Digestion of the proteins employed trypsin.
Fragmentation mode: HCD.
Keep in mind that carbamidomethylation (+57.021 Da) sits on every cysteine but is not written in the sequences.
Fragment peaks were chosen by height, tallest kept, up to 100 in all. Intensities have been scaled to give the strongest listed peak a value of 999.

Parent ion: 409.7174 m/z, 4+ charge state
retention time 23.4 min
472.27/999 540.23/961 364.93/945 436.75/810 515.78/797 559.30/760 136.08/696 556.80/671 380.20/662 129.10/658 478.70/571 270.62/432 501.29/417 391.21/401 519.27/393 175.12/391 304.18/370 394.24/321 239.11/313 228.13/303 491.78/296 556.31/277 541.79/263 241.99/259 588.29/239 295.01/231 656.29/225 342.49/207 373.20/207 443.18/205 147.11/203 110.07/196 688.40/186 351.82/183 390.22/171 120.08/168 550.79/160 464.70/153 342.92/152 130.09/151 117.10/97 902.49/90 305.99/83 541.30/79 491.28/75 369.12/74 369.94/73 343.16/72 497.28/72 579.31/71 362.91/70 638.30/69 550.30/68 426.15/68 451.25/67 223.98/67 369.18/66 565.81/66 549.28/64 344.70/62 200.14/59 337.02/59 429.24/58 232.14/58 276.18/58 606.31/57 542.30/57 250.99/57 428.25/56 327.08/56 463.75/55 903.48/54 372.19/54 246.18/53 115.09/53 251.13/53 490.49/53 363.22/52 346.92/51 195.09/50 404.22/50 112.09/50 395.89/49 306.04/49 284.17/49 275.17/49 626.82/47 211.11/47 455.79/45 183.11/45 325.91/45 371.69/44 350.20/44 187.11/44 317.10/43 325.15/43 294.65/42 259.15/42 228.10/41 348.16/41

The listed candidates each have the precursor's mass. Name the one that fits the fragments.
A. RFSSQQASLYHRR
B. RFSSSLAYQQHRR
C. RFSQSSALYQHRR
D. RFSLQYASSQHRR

C fits best. Matches (b and y ions) = 6 for A, 3 for B, 11 for C and 3 for D.

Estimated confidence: 99%
Marked peaks: 472.27 -> y7^2+; 436.75 -> y6^2+; 515.78 -> y8^2+; 559.30 -> y9^2+; 136.08 -> imm. Y; 380.20 -> y5^2+; 391.21 -> b3; 519.27 -> b4; 175.12 -> y1; 304.18 -> b2; 588.29 -> b5-18; 373.20 -> y9^3+; 110.07 -> imm. H; 120.08 -> imm. F; 491.28 -> a4; 579.31 -> y4-17; 550.30 -> y9-18^2+; 451.25 -> y3-17; 276.18 -> a2; 606.31 -> b5; 463.75 -> y7-17^2+; 251.13 -> b4-18^2+; 363.22 -> a3; 112.09 -> imm. R-17; 371.69 -> y5-17^2+; 294.65 -> b5-18^2+